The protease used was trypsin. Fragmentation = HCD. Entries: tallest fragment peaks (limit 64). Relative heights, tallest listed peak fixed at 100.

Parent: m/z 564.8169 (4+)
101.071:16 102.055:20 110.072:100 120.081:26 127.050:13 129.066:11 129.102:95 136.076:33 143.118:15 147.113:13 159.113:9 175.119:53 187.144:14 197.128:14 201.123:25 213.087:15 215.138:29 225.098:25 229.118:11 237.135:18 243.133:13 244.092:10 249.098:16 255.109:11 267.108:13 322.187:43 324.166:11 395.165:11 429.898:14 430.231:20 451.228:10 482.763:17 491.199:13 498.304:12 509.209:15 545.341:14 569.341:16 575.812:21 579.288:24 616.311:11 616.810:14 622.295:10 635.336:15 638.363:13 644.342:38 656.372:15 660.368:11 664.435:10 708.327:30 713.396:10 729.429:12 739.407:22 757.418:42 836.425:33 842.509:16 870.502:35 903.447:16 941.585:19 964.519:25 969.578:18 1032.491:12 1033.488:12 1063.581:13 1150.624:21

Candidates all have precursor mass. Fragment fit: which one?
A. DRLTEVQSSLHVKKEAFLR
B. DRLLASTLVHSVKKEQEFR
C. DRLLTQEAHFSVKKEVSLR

B (DRLLASTLVHSVKKEQEFR).

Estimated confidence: 0.99
Explained peaks: 101.07 Imm-Q, 102.06 Imm-E, 110.07 Imm-H, 120.08 Imm-F, 175.12 y1, 187.14 int(TL-CO), 197.13 int(TL-H2O), 215.14 int(TL), 225.10 int(HS), 237.14 int(VH), 255.11 b2-NH3, 322.19 y2, 324.17 int(VHS), 429.90 y10^3+, 430.23 y10^3+ isotope, 451.23 y3, 482.76 y7^2+, 498.30 b4, 569.34 b5, 575.81 y9^2+, 579.29 y4, 635.34 y10-H2O^2+, 638.36 b6-H2O, 644.34 y10^2+, 656.37 b6, 708.33 y5, 729.43 a7, 739.41 b7-H2O, 757.42 b7, 836.43 y6, 842.51 a8, 870.50 b8, 964.52 y7, 969.58 b9, 1063.58 y8, 1150.62 y9